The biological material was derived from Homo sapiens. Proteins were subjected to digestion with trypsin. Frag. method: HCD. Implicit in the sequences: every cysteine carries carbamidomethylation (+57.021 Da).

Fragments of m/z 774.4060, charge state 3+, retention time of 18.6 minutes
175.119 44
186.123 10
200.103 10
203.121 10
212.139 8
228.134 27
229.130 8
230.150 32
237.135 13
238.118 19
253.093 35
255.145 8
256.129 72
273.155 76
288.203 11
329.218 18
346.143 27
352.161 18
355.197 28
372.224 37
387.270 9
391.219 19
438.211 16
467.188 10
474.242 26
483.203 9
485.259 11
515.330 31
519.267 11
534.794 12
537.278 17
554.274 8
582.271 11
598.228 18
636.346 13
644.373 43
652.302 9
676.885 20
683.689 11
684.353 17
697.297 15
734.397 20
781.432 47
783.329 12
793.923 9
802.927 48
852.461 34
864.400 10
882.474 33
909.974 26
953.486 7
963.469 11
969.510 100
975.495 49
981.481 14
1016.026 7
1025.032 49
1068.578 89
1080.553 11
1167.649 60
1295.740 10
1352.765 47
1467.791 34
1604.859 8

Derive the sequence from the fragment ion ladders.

The neutral mass calculated from the precursor m/z 774.4060 and charge 3+ is 2320.196 Da.

y ions in order from the C-terminus, measured from water plus a proton (19.018):
y1 175.119: +156.101 = R
y2 288.203: +113.084 = L/I
y3 387.270: +99.067 = V
y4 515.330: +128.060 = Q
y5 644.373: +129.043 = E
y6 781.432: +137.059 = H
y7 882.474: +101.042 = T
y8 969.510: +87.036 = S
y9 1068.578: +99.068 = V
y10 1167.649: +99.071 = V
y11 1295.740: +128.091 = K
y12 1352.765: +57.025 = G
y13 1467.791: +115.026 = D
y14 1604.859: +137.068 = H
Difference between MH+ and the last y ion: 716.34 = a gap (residues unknown)

b-ion ladder, read starting at the N-terminus, from a single proton (1.007):
b? 273.155: +272.148 = a gap (residues unknown)
b? 372.224: +99.069 = V

Between the cleavages of b 372.224 and y 1604.859, by the precursor mass: 345.13 = a gap (residues unknown)

The steps fix [gap 272.148]V[gap 345.13]HDGKVVSTHEQVLR, where a mass stands for residues that they leave open. I and L are not distinguished.

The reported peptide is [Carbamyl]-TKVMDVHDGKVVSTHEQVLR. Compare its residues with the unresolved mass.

272.148 = [Carbamyl]-TK (calculated 272.148)
345.13 = MDV (calculated 345.136)
Calculated mass 2320.196 Da; observed 2320.196 Da.

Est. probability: 99%
Labelled peaks: y1 (175.119), y2 (288.203), y3 (387.270), y4 (515.330), y5 (644.373), y6 (781.432), y6++ (391.219), y7 (882.474), y8 (969.510), y8++ (485.259), y9 (1068.578), y9++ (534.794), y10 (1167.649), y11 (1295.740), y12 (1352.765), y12++ (676.885), y13 (1467.791), y13++ (734.397), y14 (1604.859), y14++ (802.927), y15++ (852.461), y16++ (909.974), y17++ (975.495), y18++ (1025.032), y18+++ (683.689), b2 (273.155), b3 (372.224), y14-H2O++ (793.923), y18-H2O++ (1016.026), b2-H2O (255.145), b2-NH3 (256.129), b3-NH3 (355.197), GK internal (186.123), QV internal (228.134), VH internal (237.135), HD internal (253.093), VMD internal (346.143), DVH internal (352.161), HDGK internal (438.211), DVHD internal (467.188), MDVH internal (483.203)